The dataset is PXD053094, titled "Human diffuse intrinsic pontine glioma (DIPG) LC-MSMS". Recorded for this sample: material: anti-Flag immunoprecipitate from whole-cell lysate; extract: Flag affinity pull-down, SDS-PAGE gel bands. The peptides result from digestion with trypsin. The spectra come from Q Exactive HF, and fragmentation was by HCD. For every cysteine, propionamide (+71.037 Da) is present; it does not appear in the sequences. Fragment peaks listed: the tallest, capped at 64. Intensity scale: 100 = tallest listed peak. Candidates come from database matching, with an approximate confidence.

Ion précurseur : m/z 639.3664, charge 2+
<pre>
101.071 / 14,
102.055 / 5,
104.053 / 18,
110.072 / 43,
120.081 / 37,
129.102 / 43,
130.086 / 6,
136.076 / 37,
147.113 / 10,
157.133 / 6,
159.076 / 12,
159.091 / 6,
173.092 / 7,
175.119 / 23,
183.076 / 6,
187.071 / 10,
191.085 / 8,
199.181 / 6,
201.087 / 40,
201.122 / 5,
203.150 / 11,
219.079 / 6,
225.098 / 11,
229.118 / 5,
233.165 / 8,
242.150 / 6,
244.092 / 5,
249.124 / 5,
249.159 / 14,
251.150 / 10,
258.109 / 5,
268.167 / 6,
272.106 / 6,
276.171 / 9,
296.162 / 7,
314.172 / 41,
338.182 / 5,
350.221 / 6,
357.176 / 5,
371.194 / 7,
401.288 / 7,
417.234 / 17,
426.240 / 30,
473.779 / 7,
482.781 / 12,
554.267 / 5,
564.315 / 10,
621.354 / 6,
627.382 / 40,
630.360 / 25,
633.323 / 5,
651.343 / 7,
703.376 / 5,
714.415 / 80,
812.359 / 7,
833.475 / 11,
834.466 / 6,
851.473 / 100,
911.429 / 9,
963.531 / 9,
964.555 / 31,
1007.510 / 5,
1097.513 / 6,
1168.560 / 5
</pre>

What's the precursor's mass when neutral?
Neutral mass = 2 × (m/z − 1.00728) = 1276.718 Da.

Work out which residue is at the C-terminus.
R, arginine.

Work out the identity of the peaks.
851.473 is y7 | 714.415 is y6 | 110.072 is imm(H) | 314.172 is b3 | 201.087 is b2 | 627.382 is y5 | 964.555 is y8 | 426.240 is y7 2+ | 630.360 is p-H2O 2+ | 175.119 is y1 | 417.234 is y7-H2O 2+ | 482.781 is y8 2+ | 225.098 is int(HS) | 251.150 is int(IH) | 564.315 is b5 | 473.779 is y8-H2O 2+ | 173.092 is a2 | 296.162 is b3-H2O | 401.288 is y3 | 651.343 is b6 | 183.076 is b2-H2O | 102.055 is a1 | 338.182 is int(IHS)

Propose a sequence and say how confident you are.
EAIIHSPELIR
ID confidence: 0.99

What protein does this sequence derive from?
Importin-7 (IPO7, O95373), residues 97 to 107.

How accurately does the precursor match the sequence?
The expected m/z is 639.3642, making the error +3.4 ppm.

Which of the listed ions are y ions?
y1, y3, y5, y6, y7 and y8.

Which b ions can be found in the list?
b2, b3, b5 and b6.